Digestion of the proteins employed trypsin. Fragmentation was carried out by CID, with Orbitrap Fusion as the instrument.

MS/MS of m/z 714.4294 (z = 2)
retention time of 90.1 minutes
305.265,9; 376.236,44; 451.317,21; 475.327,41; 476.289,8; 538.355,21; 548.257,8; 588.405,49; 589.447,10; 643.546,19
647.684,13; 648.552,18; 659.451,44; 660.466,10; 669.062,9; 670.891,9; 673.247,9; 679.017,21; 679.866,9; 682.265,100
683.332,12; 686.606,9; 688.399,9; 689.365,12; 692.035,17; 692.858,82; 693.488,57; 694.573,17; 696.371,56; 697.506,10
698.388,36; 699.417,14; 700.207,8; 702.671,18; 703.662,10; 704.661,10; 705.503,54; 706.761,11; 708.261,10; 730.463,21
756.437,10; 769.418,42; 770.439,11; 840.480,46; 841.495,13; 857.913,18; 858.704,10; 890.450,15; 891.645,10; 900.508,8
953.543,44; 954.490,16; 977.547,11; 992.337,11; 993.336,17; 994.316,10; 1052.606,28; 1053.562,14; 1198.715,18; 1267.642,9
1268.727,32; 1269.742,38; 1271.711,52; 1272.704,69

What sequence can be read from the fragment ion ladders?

Precursor at m/z 714.4294 and 2+, hence neutral mass 1426.844 Da.

y ions read from the C-terminal end; the starting point is water plus a proton (19.018):
y1 451.317: +432.299 = K(+304.21)
y2 538.355: +87.038 = S
y3 698.388: +160.033 = C(+57.02)
y4 769.418: +71.030 = A
y6 953.543: +184.125 = a gap that fits A + L/I (order open)
y7 1052.606: +99.063 = V
Between the last y ion and the whole peptide (MH+): 375.25 = A with the terminal +304.21

The b ladder begins at 1.007 (a proton) and is read from the N-terminus:
b2 475.327: +474.320 = a gap that fits A + V, or G + L/I, after taking off the terminal +304.21 (order open)
b3 588.405: +113.078 = L/I
b4 659.451: +71.046 = A
b ion 977.547: +318.096 = a gap that this step does not resolve
End of the b ladder to MH+ - H2O: 432.29 = K(+304.21)

The assignment is [TMTpro]-AVLAAC[Carbamidomethyl]SK[TMTpro], and calculation gives its mass as 1426.846 Da. Caveat: nothing in these steps tells L from I.

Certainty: 99%
Peak assignments:
y1 451.32
b2 475.33
y2 538.36
b3 588.41
b4 659.45
y3 698.39
b5 730.46
y4 769.42
y5 840.48
y5 iso1 841.50
y6 953.54
b7 977.55
y7 1052.61